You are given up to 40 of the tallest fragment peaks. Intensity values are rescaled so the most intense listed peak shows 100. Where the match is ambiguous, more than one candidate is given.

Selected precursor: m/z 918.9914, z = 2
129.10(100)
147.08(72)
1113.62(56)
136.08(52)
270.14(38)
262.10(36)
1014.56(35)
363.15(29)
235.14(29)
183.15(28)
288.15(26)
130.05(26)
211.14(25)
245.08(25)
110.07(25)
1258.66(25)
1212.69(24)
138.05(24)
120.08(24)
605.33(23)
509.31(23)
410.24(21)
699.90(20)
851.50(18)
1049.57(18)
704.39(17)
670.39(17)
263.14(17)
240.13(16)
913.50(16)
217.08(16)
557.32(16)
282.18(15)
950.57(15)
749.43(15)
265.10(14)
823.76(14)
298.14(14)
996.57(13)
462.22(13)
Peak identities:
* 147.08 = y1
* 1113.62 = b10
* 136.08 = immonium Y
* 262.10 = y2
* 1014.56 = b9
* 363.15 = y3
* 235.14 = a2
* 183.15 = int. PI-CO
* 130.05 = y1-NH3
* 211.14 = int. PI
* 245.08 = y2-NH3
* 509.31 = int. PIAQV
* 410.24 = int. PIAQ
* 263.14 = b2
* 217.08 = int. TD
* 557.32 = b10^2+
* 282.18 = int. PIA
* 462.22 = y4
Sequence: YVPIAQVKDVYVVTDQ (90%)
Modifications: none
Precursor error: +0.7 ppm
Share of listed intensity explained: 51%
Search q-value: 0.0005
Precursor neutral mass: 1835.968 Da

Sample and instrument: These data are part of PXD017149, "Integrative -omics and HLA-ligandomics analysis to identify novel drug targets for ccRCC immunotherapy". Taxon: Homo sapiens. Sample details: material: tumor tissue; clinical group: clear cell renal cell carcinoma; extract: HLA class II peptides (Tü39 and L243 immunoprecipitation). There was no protease digestion in this experiment. Recorded with HCD fragmentation (instrument: LTQ Orbitrap).